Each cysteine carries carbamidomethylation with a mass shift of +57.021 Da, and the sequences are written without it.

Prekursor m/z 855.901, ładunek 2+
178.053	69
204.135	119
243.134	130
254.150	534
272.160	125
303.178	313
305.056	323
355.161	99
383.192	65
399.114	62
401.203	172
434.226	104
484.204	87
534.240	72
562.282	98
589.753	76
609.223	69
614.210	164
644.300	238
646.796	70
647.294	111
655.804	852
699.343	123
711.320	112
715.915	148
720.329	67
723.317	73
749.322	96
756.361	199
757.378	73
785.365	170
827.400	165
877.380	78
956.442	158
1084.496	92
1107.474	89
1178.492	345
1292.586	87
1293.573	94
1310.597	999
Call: ASLEPEQEAGHQTEGK, probability 99%
Modified residues: none; Calculated mass: 1709.7857 Da; Bonds covered: 10 of 15; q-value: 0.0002; Source protein: Cell growth regulator with EF hand domain protein 1 (Cgref1, Q8R1U2); Residues: 197-212; Stretches of unproven order: A1-L3, P5-E6, T13-E14, G15-K16
Fragment assignments: {"204.14": "y2 +GK", "434.23": "y4 +TE", "562.28": "y5 +Q", "699.34": "y6 +H", "756.36": "y7 +G", "827.40": "y8 +A", "956.44": "y9 +E", "1084.50": "y10 +Q", "1310.60": "y12 +PE", "655.80": "y12^2+", "720.33": "y13^2+ +E", "272.16": "b3 +ASL", "401.20": "b4 +E", "534.24": "y10-NH3^2+", "1292.59": "y12-H2O", "1293.57": "y12-NH3", "646.80": "y12-H2O^2+", "647.29": "y12-NH3^2+", "711.32": "y13-H2O^2+", "254.15": "b3-H2O", "383.19": "b4-H2O", "243.13": "int. LE", "355.16": "int. PEQ", "484.20": "int. EPEQ"}

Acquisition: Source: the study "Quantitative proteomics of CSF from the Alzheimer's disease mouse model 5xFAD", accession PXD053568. The sample material stems from Mus musculus. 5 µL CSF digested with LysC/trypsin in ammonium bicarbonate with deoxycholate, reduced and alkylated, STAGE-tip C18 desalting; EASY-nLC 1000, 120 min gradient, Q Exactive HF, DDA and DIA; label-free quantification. Conditions of this sample: material: cerebrospinal fluid. Proteins were proteolysed with trypsin. Measured on Q Exactive HF (HCD).